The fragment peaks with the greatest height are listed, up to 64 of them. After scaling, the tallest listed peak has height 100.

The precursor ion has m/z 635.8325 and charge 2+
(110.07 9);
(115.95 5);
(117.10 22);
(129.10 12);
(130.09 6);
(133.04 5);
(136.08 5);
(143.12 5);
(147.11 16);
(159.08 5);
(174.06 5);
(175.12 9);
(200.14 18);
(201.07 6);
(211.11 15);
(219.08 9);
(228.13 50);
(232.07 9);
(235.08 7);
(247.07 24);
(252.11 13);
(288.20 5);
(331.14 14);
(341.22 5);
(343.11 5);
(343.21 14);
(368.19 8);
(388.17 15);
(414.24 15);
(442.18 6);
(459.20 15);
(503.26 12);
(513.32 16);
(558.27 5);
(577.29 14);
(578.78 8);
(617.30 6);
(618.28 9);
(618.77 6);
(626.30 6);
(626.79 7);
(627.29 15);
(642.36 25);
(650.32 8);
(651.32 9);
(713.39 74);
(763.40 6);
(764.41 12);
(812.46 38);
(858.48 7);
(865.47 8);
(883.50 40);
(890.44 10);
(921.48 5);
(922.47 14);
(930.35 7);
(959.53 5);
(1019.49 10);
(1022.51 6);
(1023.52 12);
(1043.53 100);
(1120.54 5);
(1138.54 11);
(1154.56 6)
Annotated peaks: 1043.53 = y10; 713.39 = y7; 228.13 = b2; 883.50 = y9; 812.46 = y8; 642.36 = y6; 200.14 = a2; 513.32 = y5; 388.17 = b3; 211.11 = b2-NH3; 414.24 = y4; 459.20 = b4; 331.14 = int. C[Carbamidomethyl]AV; 343.21 = y3; 577.29 = y11-H2O++; 175.12 = y1; 232.07 = int. C[Carbamidomethyl]A; 1154.56 = y11-NH3; 442.18 = b4-NH3; 558.27 = b5; 133.04 = immonium C(cam)
First choice: VQC[Carbamidomethyl]AVAEVAPAR, probability 99%
Monoisotopic mass: 1269.6500 Da
Mass error: +0.4 ppm
Intensity explained: 57%
Backbone bonds with an ion: 9 of 11

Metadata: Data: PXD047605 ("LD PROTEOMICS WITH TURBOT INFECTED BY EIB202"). Sample from Scophthalmus maximus. Peptides were generated by digestion with trypsin. Fragment spectra were generated by HCD and measured on Q Exactive HF.